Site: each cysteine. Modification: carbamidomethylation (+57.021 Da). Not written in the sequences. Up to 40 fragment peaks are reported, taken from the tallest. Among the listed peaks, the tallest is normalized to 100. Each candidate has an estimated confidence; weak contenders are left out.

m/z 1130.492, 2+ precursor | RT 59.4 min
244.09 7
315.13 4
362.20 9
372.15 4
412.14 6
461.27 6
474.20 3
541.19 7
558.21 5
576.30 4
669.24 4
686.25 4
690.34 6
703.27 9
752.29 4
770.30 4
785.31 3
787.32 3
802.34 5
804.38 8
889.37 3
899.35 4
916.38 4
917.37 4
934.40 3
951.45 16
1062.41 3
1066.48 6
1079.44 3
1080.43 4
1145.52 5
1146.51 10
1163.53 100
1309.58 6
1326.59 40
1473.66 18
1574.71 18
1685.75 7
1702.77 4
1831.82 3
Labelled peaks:
ion	m/z
b3	244.09
b4	315.13
y3	362.20
int(NEQ)	372.15
b5-NH3	412.14
y4	461.27
int(PDFN)	474.20
b6-NH3	541.19
b6	558.21
b7-NH3	669.24
y6	690.34
int(PDFNND)	703.27
b8-NH3	770.30
b8	787.32
y7	804.38
b9-H2O	916.38
b9-NH3	917.37
b9	934.40
y8	951.45
y9	1066.48
b10-H2O	1079.44
b10-NH3	1080.43
y10-H2O	1145.52
y10-NH3	1146.51
y10	1163.53
y11-NH3	1309.58
y11	1326.59
y12	1473.66
y13	1574.71
y14-NH3	1685.75
y14	1702.77
y15	1831.82
Call: GDAANEQTFYPDFNNDVSQK (99%)
PTMs: none
Elemental formula: C97H138N26O37
Intensity explained: 92%
Cleavages seen: 14 of 19
From protein: DUF6089 domain-containing protein (PBR_0537, D8DZS2)
Protein positions: 63-82
Taxon: Segatella baroniae
Neutral mass: 2258.969 Da
Residues whose order the peaks leave open: G1-A3, N15-D16, S18-K20

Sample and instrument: Derived from Segatella baroniae B14. Protein digestion was performed with trypsin. Precursors were fragmented using HCD; instrument: Q Exactive HF.